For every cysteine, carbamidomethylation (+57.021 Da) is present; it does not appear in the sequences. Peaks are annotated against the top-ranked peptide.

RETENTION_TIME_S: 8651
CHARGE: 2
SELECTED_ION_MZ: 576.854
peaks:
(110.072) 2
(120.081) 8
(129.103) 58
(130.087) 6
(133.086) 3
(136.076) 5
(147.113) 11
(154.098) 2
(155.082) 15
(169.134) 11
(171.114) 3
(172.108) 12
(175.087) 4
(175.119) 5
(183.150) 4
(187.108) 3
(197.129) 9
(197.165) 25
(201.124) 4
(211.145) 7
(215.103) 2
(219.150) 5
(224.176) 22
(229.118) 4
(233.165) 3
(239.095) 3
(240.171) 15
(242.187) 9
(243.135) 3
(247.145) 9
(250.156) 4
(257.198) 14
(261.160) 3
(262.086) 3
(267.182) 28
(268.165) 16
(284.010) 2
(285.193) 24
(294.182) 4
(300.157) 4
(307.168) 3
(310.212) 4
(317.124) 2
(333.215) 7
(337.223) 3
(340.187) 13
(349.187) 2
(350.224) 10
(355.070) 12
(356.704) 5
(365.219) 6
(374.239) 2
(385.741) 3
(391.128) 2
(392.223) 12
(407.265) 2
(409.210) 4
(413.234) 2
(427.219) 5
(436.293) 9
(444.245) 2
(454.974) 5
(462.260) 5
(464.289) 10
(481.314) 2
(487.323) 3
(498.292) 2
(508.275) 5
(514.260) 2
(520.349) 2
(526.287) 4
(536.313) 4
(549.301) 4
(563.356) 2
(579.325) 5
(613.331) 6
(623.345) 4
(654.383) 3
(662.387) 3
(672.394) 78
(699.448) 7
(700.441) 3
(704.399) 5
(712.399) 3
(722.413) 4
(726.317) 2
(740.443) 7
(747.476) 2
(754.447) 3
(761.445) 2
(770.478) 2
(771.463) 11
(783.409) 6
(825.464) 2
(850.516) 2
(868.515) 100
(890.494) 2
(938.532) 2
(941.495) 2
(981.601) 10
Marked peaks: 147.113 -> y1, 333.215 -> y3, 462.260 -> y4, 672.394 -> y6, 771.463 -> y7, 868.515 -> y8, 981.601 -> y9, 172.108 -> b1, 285.193 -> b2, 481.314 -> b4, 129.103 -> y1-H2O, 130.087 -> y1-NH3, 444.245 -> y4-H2O, 654.383 -> y6-H2O, 267.182 -> b2-H2O, 268.165 -> b2-NH3, 365.219 -> b3-NH3, 464.289 -> b4-NH3, 337.223 -> b6-H2O^2, 890.494 -> b8-NH3, 257.198 -> a2, 169.134 -> internal-PV-CO, 183.150 -> internal-LP-CO, 187.108 -> internal-SV, 197.129 -> internal-PV, 211.145 -> internal-LP, 243.135 -> internal-LE, 294.182 -> internal-PVP, 310.212 -> internal-LPV, 340.187 -> internal-PLE, 407.265 -> internal-LPVP, 427.219 -> internal-PLES, 526.287 -> internal-PLESV, 536.313 -> internal-PVPLE, 623.345 -> internal-PVPLES
Proposed peptide: (carb)-KLPVPLESVK (near certain, 99%)
Modified residues: carbamylation on the N-terminus; Cleavages seen: 7 of 9; Residues the ladder does not order: P5-L6, S8-V9

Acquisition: Species of origin: Homo sapiens. Recorded for this sample: strain: HEK293T; material: cells; method: Q Exactive, data-dependent MS/MS. Enzymatic digestion was performed using trypsin. Ion dissociation was performed by HCD.